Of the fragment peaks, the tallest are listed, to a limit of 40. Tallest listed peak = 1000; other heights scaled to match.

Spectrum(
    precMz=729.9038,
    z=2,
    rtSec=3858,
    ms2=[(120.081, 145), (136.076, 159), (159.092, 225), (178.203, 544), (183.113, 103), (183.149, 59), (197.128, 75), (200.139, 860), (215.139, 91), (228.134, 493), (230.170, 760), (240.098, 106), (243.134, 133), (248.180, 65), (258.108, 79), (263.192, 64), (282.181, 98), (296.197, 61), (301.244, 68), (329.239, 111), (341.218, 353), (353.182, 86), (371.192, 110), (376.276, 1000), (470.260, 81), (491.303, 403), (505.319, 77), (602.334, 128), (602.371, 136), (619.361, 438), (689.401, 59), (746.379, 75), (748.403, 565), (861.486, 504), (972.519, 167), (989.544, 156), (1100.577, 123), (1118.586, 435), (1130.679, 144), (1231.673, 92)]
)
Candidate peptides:
1. NLIEQLEQDK(tmt) (prob. 99%)
Mods: a TMT 6/10/11-plex tag on K10 | Formula: C60[13C]4H108N15[15N]O22 | Monoisotopic mass: 1457.7929 Da | Precursor mass error: +0.1 ppm | Bond coverage: 8 of 9 | Organism: Mus musculus | Order not shown by the fragments: N1-L2
Labelled peaks: 200.139 a2, 215.139 int IE-28, 228.134 b2, 230.170 cleaved tag, 240.098 int EQ-18, 243.134 int IE, 258.108 int EQ, 341.218 b3, 353.182 int IEQ-18, 371.192 int IEQ, 376.276 y1, 470.260 b4, 491.303 y2, 602.334 y3-17, 619.361 y3, 748.403 y4, 861.486 y5, 972.519 y6-17, 989.544 y6, 1100.577 y7-18, 1118.586 y7, 1231.673 y8

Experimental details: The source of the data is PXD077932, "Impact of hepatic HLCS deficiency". Organism(s): Mus musculus. The sample: run type: fraction series; material: liver; genotype: Hlcs floxed; time: 24 h fasted; tmt mix: eGFP-injected control and iCre-injected Hlcs liver knockout; fraction: 24. The proteins had been digested by trypsin. Mass spectrometer: Orbitrap Fusion Lumos. Fragmentation method: HCD.